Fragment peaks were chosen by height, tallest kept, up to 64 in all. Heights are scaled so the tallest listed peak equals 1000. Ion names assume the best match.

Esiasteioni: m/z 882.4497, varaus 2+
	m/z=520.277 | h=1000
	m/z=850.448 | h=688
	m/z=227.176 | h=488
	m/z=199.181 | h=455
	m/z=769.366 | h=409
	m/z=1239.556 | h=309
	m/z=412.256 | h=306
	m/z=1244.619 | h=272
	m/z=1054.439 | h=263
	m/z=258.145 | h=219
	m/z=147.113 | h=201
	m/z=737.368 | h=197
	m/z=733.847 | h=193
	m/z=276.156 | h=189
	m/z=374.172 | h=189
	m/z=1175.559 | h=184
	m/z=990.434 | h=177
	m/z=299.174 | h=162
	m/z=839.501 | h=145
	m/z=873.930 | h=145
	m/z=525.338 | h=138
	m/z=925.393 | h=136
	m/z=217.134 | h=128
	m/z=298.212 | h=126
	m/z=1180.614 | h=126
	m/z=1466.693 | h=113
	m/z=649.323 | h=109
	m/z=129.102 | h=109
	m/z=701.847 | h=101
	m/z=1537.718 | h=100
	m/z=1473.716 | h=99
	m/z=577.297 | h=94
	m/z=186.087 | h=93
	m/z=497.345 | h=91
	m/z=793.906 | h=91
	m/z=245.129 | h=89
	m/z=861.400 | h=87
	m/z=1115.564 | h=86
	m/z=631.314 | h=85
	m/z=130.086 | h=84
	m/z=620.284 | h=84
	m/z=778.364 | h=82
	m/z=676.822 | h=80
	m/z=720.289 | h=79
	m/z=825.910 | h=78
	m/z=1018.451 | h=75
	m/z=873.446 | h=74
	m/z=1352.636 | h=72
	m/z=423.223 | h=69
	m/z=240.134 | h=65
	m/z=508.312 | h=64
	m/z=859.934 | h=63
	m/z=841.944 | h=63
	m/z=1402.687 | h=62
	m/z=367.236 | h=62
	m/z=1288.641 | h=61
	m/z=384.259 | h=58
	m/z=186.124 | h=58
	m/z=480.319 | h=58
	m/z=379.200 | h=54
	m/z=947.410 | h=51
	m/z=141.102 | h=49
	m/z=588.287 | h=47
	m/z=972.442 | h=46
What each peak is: y1 = 147.11, y2 = 276.16, y3 = 423.22, y4 = 520.28, y5 = 649.32, y6 = 778.36, y7 = 925.39, y8 = 1054.44, y9 = 1239.56, y9++ = 620.28, y10 = 1352.64, y10++ = 676.82, y11 = 1466.69, y11++ = 733.85, y12 = 1537.72, y12++ = 769.37, y13++ = 825.91, b2 = 227.18, b3 = 298.21, b4 = 412.26, b5 = 525.34, b7 = 839.50, b9 = 1115.56, b10 = 1244.62, y1-H2O = 129.10, y1-NH3 = 130.09, y2-H2O = 258.15, y5-H2O = 631.31, y7-CH4SO = 861.40, y9-CH4SO = 1175.56, y9-CH4SO++ = 588.29, y10-CH4SO = 1288.64, y11-CH4SO = 1402.69, y11-CH4SO++ = 701.85, y12-CH4SO = 1473.72, y12-CH4SO++ = 737.37, y13-CH4SO++ = 793.91, b5-NH3 = 508.31, a2 = 199.18, a4 = 384.26, a5 = 497.35, precursor-CH4SO++ = 850.45, precursor-H2O++ = 873.45, precursor-NH3++ = 873.93, int AN = 186.09, int PF-CO = 217.13, int PF = 245.13, int LAN = 299.17, int EPF = 374.17
Candidate: LLANLK(+57.02)EM(+15.99)EEPFEK
Posterior probability: 90%
Calculated monoisotopic mass: 1762.8811 Da
Organism: Homo sapiens
Order taken from the database: none

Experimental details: Source organism: Homo sapiens. The peptides result from digestion with trypsin. The peptide ions were fragmented by HCD; the mass spectrometer was Q Exactive.